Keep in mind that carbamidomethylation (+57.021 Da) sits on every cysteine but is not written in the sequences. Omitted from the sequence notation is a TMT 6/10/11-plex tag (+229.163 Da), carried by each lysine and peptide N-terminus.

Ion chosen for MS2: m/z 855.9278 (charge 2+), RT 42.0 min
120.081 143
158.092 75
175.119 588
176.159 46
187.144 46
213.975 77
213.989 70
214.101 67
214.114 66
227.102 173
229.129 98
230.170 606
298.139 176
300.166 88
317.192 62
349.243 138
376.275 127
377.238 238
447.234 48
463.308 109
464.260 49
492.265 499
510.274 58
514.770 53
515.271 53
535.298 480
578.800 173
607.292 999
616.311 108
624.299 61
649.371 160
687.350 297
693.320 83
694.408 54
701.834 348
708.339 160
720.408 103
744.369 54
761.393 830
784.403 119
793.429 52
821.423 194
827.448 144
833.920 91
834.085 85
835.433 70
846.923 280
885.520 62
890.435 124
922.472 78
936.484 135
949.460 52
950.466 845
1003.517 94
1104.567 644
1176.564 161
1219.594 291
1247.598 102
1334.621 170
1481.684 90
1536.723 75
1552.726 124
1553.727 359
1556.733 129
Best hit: FDDTLEPEAFAAR (confidence 0.99)
Modified residues: only the fixed ones; Calculated monoisotopic mass: 1709.8464 Da; Matched intensity: 70%; Bonds covered: 10 of 12; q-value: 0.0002; Protein match: Homocysteine S-methyltransferase family protein (DQK91_19640, A0A6P1ZD00); Protein positions: 272-284; Taxon: Oceanidesulfovibrio marinus
Identified fragments: 120.081 is immonium F, 158.092 is y1-NH3, 175.119 is y1, 227.102 is internal EP, 229.129 is y2-NH3, 230.170 is cleaved tag, 298.139 is internal PEA, 300.166 is y3-NH3, 317.192 is y3, 349.243 is a1, 377.238 is b1, 447.234 is y4-NH3, 464.260 is y4, 492.265 is b2, 535.298 is y5, 607.292 is b3, 708.339 is b4, 744.369 is y7-NH3, 761.393 is y7, 793.429 is a5, 821.423 is b5, 846.923 is precursor-H2O++, 890.435 is y8, 922.472 is a6, 950.466 is b6, 1003.517 is y9, 1104.567 is y10, 1176.564 is b8, 1219.594 is y11, 1247.598 is b9, 1334.621 is y12
Probably co-isolated: VHLDGYNQMDLLTDAGESK, charge 3, m/z 855.44; its peaks: 376.275 is y1, 463.308 is y2, 649.371 is y4, 694.408 is b4, 720.408 is y5, 835.433 is y6, 936.484 is y7

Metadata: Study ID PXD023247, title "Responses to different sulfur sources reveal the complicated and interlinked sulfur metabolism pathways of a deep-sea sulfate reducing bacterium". The specimen is from Oceanidesulfovibrio marinus. Sample conditions: run type: fraction series; strain: CS1; material: cells. Protein cleavage by trypsin. Spectra from Q Exactive Plus, fragmentation method HCD.